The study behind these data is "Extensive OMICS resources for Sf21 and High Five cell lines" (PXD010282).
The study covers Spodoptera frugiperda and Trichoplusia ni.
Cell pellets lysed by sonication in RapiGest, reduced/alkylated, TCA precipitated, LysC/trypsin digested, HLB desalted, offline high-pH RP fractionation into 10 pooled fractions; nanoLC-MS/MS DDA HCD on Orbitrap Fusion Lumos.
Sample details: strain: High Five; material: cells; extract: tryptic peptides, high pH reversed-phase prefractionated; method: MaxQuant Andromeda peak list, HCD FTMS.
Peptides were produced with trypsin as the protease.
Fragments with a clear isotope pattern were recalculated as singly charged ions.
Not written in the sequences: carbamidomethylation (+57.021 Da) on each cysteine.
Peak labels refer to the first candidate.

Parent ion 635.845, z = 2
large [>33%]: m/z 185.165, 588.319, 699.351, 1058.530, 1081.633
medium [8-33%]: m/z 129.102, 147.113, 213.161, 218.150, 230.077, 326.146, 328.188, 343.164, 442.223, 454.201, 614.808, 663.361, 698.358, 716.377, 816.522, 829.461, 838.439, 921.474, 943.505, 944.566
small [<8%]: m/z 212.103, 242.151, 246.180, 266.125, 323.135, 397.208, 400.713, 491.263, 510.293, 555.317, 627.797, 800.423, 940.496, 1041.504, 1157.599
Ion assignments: y1 at 147.113; y2 at 246.180; y4 at 491.263; y5 at 588.319; y6 at 716.377; y7 at 829.461; y8 at 943.505; y9 at 1058.530; y10 at 1157.599; b2 at 213.161; b3 at 328.188; b5 at 555.317; y1-18 at 129.102; y6-17 at 699.351; y9-17 at 1041.504; a2 at 185.165; int PN at 212.103; int N(+0.98)N at 230.077; int IQ at 242.151; int N(+0.98)NI at 343.164
What it could be: {"LVN(+0.98)NIQPNMVK": "near certain, 99%"}
Chemical formula: C55H95N15O17S | Matched intensity: 65% | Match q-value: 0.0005 | Protein match: Transgelin (LOC113494779, A0A7E5VL65) | Residues: 65-75 | Observed mass: 1269.675 Da | Residues whose order the peaks leave open: N8-M9